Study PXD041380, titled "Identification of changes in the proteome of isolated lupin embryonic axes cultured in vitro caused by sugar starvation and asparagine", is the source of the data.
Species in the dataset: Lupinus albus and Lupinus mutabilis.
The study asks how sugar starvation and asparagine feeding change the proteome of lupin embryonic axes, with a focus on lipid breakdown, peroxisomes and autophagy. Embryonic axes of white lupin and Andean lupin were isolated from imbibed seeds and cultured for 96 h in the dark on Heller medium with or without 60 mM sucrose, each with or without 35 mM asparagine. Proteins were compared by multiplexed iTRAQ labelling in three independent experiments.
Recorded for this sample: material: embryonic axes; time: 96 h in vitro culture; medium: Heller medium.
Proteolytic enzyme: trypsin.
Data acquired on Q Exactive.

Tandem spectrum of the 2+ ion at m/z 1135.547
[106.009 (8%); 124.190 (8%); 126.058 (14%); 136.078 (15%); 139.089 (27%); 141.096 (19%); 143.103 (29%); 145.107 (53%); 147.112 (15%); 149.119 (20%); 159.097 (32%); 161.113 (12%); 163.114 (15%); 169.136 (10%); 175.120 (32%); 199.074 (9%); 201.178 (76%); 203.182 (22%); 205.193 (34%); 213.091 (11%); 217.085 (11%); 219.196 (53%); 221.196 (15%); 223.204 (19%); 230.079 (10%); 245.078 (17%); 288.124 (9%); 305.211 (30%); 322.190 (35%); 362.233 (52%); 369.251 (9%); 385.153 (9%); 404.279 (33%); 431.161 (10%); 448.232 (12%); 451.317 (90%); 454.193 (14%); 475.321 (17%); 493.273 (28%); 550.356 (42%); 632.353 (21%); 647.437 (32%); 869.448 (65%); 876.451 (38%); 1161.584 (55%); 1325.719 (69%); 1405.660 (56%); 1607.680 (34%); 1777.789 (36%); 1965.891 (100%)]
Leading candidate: (+304.21)-GMGLSDEDETAVQ(+0.98)LAWSR
Conf.: 70%
Close rivals: none found
Observed mass: 2269.079 Da
Assignments:
175.120  y1
448.232  y3
632.353  y5
1161.584  y10
1405.660  y12
1777.789  y16
362.233  b1
493.273  b2
305.211  whole tag